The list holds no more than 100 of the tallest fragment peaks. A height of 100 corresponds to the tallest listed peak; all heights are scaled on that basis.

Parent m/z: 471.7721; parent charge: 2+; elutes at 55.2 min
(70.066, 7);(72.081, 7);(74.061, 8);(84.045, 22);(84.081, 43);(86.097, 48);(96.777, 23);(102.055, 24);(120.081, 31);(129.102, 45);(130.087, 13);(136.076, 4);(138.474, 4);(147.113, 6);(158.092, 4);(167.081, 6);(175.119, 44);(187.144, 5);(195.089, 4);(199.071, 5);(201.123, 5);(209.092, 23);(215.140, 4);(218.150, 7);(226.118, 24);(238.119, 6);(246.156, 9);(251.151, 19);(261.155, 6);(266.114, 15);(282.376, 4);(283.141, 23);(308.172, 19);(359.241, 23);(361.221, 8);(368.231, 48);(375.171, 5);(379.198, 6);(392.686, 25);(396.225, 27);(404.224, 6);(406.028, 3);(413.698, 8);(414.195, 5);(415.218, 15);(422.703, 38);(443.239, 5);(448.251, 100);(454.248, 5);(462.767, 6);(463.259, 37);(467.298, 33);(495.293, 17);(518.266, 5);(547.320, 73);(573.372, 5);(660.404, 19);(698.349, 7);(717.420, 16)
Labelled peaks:
72.081: V immonium
84.081: K-NH3 immonium
86.097: L/I immonium
158.092: y1-NH3
175.119: y1
209.092: b2-NH3
226.118: b2
266.114: b3-NH3
283.141: b3
361.221: y3
368.231: a4
379.198: b4-NH3
396.225: b4
448.251: y4
462.767: p-H2O^2+
463.259: p-NH3^2+
467.298: a5
495.293: b5
547.320: y5
660.404: y6
717.420: y7
Putative IDs:
#1 KN[Ammonia-loss]GLVSSVR - moderate

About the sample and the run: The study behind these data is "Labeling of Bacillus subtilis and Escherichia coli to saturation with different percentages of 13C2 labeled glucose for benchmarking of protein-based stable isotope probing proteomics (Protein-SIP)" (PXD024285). Species in the dataset: Escherichia coli and Bacillus subtilis subsp. subtilis 6051-HGW. Recorded for this sample: strain: K12; material: cells; medium: M9 minimal medium with glucose; treatment: glucose-2-13C labeling; dose: 0% 13C2 glucose (natural abundance). Digest: trypsin. The instrument was Q Exactive Plus, and the fragmentation method was HCD.